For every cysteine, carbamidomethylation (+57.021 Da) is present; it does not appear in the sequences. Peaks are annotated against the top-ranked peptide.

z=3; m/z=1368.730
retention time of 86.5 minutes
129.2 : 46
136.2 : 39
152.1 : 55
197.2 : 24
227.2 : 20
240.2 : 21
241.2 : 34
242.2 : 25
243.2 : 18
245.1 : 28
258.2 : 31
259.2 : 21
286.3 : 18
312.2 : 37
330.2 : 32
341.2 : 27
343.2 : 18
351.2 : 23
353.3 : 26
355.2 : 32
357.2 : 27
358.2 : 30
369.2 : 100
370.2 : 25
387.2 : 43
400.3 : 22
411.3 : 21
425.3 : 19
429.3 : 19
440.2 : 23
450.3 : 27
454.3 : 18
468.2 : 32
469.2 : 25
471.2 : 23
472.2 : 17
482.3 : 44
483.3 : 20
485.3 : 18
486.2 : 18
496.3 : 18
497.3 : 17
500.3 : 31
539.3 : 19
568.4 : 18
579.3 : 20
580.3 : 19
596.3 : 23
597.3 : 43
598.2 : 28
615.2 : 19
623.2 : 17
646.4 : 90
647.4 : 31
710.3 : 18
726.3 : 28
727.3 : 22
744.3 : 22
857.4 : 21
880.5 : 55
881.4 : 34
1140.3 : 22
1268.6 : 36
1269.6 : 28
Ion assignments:
- 369.2: b3-H2O
- 646.4: y6
- 880.5: y8
- 129.2: y1-H2O
- 482.3: b4-H2O
- 387.2: b3
- 597.3: b5-H2O
- 136.2: imm(Y)
- 1268.6: y11
- 881.4: y8 iso1
- 500.3: b4
- 647.4: y6 iso1
- 726.3: b6-H2O
- 1269.6: y11 iso1
- 450.3: y4
- 351.2: y3
- 1140.3: y20^2
- 744.3: b6
- 857.4: b7
- 615.2: b5
Peptide call: EEQLDELLNAVDITLKPEQIAELETPYKPHPVVGFK picked at isotope +1 (0.85); something else (0.15)
PTMs: none; Bonds covered: 11 of 35; Protein's organism: Escherichia coli; Precursor neutral mass: 4103.168 Da (M+1 peak); Residues the ladder does not order: E1-Q3, L8-K16, P17-T25, P26-K28, P29-H30, P31-V32, G34-K36

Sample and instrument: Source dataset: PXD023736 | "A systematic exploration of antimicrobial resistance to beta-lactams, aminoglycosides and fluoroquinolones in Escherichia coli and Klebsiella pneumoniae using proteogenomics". The specimen is from Escherichia coli. Clinical Escherichia coli and Klebsiella pneumoniae isolates were profiled by whole genome sequencing, broth microdilution susceptibility testing and shotgun proteomics to see which antimicrobial resistance proteins can be detected by LC-MS/MS and explain resistance to beta-lactams, aminoglycosides and fluoroquinolones. Protein abundances, including porins, were compared between resistant and susceptible isolates. Recorded for this sample: material: cell pellet; medium: Mueller-Hinton II broth; time: overnight culture. The enzyme used for digestion was trypsin. Mass spectrometer Orbitrap Fusion Lumos, fragmentation HCD. Expect fragment mass errors of up to 0.5 m/z.